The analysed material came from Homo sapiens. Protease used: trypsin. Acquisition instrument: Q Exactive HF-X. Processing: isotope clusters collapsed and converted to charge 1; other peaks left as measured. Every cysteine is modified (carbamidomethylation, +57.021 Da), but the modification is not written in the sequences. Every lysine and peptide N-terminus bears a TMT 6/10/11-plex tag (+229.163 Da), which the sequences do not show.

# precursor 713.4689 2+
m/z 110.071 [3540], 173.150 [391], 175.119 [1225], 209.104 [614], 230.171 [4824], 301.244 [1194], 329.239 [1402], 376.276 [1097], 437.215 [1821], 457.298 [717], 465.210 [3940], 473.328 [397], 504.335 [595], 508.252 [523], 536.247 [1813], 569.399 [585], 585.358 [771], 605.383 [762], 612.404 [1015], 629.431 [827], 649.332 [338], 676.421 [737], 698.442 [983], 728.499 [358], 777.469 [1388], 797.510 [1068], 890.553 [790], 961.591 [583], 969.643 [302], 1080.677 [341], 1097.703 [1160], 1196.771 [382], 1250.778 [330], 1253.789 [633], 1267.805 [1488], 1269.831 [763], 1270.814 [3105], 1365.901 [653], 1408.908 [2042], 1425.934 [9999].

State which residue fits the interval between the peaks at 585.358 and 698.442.
They sit 113.084 apart, and that matches leucine or isoleucine (L/I) (residue mass 113.084).

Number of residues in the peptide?
8 residues long.

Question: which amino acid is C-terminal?
That is arginine (R).

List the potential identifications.
VQQLVPKR 99%

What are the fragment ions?
y1 175.119, intact tag 230.171, a1 301.244, b1 329.239, b2 457.298, b3 585.358, y3-NH3 612.404, y3 629.431, b4 698.442, y4 728.499, b5 797.510, y6 969.643, y7-NH3 1080.677, y7 1097.703, p 1425.934